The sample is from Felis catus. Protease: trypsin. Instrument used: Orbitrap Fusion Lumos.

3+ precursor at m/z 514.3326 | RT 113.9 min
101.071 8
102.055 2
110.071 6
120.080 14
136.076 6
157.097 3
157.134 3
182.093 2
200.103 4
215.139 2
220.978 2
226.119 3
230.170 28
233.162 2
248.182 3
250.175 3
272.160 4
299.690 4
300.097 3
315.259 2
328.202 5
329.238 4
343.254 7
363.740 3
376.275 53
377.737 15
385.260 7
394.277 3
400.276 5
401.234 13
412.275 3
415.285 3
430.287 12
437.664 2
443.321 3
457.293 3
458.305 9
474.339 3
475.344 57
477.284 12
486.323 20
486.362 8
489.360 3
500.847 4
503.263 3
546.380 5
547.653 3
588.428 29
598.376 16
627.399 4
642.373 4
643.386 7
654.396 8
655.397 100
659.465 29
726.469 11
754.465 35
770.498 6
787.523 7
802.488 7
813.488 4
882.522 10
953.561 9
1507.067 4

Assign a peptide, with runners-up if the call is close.
* [TMT6plex]-LSPAGVQALVK[TMT6plex] (99%)

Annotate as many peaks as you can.
376.275 [y1]; 475.344 [y2]; 588.428 [y3]; 659.465 [y4]; 787.523 [y5]; 343.254 [b1]; 430.287 [b2]; 598.376 [b4]; 655.397 [b5]; 754.465 [b6]; 882.522 [b7]; 953.561 [b8]; 770.498 [y5-NH3]; 412.275 [b2-H2O]; 315.259 [a1]; 627.399 [a5]; 726.469 [a6]; 157.097 [GV internal]; 200.103 [QA internal]; 226.119 [PAG internal]; 101.071 [imm. Q]; 230.170 [cleaved tag]

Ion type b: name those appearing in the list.
b1, b2, b4, b5, b6, b7 and b8.